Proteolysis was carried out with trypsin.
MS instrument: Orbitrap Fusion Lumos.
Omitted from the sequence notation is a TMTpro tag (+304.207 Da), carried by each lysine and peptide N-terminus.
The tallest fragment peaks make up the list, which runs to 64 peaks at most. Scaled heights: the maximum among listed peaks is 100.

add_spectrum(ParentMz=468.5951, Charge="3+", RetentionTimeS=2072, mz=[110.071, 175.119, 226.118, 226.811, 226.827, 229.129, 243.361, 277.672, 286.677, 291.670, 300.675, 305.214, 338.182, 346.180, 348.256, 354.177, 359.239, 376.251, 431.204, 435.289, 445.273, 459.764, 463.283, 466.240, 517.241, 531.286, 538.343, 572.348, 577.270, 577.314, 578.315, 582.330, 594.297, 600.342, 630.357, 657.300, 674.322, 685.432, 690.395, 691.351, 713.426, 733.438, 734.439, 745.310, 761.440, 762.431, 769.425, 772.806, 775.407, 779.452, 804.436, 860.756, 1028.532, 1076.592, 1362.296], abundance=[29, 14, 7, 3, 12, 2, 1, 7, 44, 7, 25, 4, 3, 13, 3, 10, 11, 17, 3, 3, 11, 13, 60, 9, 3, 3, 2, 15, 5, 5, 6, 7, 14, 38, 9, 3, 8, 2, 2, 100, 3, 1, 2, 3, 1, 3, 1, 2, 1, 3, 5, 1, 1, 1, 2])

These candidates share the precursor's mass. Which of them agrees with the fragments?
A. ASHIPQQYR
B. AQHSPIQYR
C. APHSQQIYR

A

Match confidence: secure, 99%
Peak identities: [(175.119, "y1+ +R"), (338.182, "y2+ +Y"), (466.240, "y3+ +Q"), (594.297, "y4+ +Q"), (691.351, "y5+ +P"), (346.180, "y5++"), (804.436, "y6+ +I"), (1028.532, "y8+ +SH"), (376.251, "b1+ +A"), (463.283, "b2+ +S"), (600.342, "b3+ +H"), (300.675, "b3++"), (713.426, "b4+ +I"), (577.270, "y4-NH3+"), (674.322, "y5-NH3+"), (445.273, "b2-H2O+"), (582.330, "b3-H2O+"), (291.670, "b3-H2O++"), (348.256, "a1+"), (435.289, "a2+"), (572.348, "a3+"), (685.432, "a4+"), (226.118, "internal-PQ"), (354.177, "internal-PQQ"), (517.241, "internal-PQQY"), (110.071, "immonium H"), (305.214, "whole tag")]